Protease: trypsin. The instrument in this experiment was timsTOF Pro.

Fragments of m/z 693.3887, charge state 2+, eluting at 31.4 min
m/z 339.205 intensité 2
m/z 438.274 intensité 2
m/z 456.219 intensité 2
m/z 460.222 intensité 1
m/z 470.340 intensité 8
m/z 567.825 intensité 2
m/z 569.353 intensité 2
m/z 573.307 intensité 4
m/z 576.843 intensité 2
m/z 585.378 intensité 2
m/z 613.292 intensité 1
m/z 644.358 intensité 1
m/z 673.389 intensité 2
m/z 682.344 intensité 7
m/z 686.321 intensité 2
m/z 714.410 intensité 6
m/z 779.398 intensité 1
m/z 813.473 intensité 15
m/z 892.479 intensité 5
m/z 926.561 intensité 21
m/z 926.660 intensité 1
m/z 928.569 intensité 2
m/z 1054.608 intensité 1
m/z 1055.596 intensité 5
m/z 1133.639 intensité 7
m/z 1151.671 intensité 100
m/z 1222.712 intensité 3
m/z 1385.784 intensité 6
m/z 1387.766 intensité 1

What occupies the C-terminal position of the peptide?
Lysine, K.

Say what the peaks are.
y4 at 470.340 | y6 +ED at 714.410 | y7 +V at 813.473 | y8 +L at 926.561 | y9 +Q at 1054.608 | y10 +P at 1151.671 | y11 +A at 1222.712 | b4 at 460.222 | b5 +L at 573.307 | y10-17^2+ at 567.825 | precursor at 1385.784 | int. PQL at 339.205 | int. PQLV at 438.274 | int. PQLVED at 682.344

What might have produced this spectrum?
YAPQLVEDPLIK
How sure: high